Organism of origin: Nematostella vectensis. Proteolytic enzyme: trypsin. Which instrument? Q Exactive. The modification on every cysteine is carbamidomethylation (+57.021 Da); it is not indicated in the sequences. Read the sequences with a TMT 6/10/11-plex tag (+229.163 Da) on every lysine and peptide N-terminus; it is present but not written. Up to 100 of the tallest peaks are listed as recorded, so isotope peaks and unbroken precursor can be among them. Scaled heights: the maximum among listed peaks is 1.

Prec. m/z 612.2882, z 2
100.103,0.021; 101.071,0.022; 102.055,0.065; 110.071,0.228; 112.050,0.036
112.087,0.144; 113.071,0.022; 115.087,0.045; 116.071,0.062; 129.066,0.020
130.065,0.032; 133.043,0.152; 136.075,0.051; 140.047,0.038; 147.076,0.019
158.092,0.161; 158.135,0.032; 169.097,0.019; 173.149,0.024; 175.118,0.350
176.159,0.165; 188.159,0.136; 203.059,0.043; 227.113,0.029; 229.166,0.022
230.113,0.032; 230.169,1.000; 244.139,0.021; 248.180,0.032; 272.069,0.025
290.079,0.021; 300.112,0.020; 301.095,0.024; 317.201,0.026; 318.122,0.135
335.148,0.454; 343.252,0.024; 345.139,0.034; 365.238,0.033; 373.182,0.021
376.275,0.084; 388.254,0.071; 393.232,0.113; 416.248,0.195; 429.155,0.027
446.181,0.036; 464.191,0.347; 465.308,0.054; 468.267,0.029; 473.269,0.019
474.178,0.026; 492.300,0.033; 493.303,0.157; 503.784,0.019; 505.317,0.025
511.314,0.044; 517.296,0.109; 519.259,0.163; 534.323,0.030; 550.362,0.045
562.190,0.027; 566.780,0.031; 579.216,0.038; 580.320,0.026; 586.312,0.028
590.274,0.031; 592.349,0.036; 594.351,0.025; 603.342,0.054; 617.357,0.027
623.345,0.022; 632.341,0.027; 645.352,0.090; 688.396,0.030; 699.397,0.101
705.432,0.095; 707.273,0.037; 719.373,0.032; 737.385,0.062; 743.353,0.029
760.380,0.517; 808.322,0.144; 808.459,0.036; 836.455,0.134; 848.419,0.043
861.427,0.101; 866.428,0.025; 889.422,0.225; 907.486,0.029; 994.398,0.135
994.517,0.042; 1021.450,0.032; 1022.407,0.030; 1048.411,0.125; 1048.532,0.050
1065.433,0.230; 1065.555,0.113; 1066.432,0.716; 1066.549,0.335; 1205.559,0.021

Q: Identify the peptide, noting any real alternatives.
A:
  WTQDECR	high, 99%

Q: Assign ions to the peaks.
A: 101.071 is Q immonium, 102.055 is E immonium, 112.087 is R-NH3 immonium, 133.043 is C(cam) immonium, 158.092 is y1-NH3+, 175.118 is y1+, 230.169 is cleaved tag, 318.122 is y2-NH3+, 335.148 is y2+, 345.139 is y5-H2O++, 388.254 is a1+, 416.248 is b1+, 446.181 is y3-H2O+, 464.191 is y3+, 474.178 is int. TQDE, 517.296 is b2+, 562.190 is y4-NH3+, 579.216 is y4+, 617.357 is a3+, 645.352 is b3+, 707.273 is y5+, 743.353 is b4-NH3+, 760.380 is b4+, 808.322 is y6+, 861.427 is a5+, 889.422 is b5+

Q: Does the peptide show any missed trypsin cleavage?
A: None present.